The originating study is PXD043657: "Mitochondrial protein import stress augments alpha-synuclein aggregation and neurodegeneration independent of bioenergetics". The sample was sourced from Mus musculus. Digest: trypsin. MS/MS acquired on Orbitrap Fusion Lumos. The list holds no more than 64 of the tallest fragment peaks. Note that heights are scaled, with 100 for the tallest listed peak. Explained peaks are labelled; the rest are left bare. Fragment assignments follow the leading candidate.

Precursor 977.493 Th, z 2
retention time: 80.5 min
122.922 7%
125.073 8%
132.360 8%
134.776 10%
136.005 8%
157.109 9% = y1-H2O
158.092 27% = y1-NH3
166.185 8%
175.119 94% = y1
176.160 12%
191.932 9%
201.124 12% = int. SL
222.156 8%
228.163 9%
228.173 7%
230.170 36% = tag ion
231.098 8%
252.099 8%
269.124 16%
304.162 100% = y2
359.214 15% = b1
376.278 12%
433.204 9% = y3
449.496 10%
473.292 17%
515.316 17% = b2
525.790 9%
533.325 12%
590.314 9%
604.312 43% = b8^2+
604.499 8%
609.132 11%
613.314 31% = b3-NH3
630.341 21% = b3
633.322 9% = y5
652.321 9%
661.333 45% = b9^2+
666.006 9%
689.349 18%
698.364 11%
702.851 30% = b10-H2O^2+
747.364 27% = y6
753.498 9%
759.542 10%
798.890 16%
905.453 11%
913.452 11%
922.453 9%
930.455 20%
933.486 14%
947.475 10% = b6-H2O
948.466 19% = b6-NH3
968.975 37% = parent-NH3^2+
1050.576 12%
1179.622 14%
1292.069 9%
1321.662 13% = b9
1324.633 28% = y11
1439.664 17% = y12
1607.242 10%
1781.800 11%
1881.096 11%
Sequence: (tmt)-ERDFTSLENTVEER [very high, 99%]
Modifications: a TMT 6/10/11-plex tag on the N-terminus
Molecular formula: C79[13C]4H133N22[15N]O31
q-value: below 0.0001
Protein match: Cytoskeleton-associated protein 4 (Ckap4, Q8BMK4)
Observed mass: 1952.971 Da